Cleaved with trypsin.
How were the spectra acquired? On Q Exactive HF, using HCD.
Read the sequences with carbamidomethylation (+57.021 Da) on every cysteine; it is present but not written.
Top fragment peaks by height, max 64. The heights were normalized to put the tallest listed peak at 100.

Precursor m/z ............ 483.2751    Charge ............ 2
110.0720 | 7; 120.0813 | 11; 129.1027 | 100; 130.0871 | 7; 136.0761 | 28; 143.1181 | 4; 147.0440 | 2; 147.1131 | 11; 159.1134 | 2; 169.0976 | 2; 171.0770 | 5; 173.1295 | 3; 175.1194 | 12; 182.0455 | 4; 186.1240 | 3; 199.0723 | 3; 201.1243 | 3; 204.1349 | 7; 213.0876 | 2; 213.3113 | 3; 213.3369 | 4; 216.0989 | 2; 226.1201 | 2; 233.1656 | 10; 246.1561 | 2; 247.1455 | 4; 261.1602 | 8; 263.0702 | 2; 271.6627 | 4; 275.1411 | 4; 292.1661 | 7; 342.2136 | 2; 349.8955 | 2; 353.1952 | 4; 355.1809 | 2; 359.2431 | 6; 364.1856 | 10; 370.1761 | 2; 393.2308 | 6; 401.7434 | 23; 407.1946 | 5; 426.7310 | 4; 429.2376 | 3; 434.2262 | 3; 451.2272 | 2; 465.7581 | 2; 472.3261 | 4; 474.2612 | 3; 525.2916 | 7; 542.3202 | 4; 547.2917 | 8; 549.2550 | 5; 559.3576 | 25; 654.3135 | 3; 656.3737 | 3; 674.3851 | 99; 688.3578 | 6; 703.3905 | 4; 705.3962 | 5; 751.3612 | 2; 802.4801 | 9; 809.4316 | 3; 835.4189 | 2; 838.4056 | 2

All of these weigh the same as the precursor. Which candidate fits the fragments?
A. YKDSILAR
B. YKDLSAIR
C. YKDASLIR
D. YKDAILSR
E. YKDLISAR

A fits best. The matched b and y ions number 10 for A, 8 for B, 7 for C, 7 for D and 8 for E.

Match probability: 99%
Fragment matches: 674.3851: y6; 136.0761: imm Y; 559.3576: y5; 401.7434: y7 2+; 175.1194: y1; 802.4801: y7; 292.1661: b2; 359.2431: y3; 393.2308: y7-NH3 2+; 407.1946: b3; 275.1411: b2-NH3; 472.3261: y4; 173.1295: internal SI-CO; 201.1243: internal SI; 656.3737: y6-H2O; 429.2376: internal DSIL; 246.1561: y2; 342.2136: y3-NH3